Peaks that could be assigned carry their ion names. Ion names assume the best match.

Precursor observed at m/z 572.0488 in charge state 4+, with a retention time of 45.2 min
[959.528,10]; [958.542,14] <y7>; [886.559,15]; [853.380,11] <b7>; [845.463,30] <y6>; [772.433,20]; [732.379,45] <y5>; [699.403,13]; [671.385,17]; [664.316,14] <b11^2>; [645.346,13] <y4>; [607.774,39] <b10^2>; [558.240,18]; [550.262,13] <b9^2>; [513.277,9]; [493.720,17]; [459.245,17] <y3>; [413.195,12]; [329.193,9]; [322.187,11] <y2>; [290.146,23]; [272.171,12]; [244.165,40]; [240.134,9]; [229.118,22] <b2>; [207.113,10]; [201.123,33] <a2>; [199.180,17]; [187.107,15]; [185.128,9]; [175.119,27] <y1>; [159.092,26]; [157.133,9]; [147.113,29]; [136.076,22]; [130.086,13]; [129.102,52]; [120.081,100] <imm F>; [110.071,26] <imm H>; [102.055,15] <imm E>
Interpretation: VESDREHFVDLLLSK[+58.0055]HFR [75%]

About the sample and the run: The peptides result from digestion with trypsin. The instrument was Q Exactive HF-X.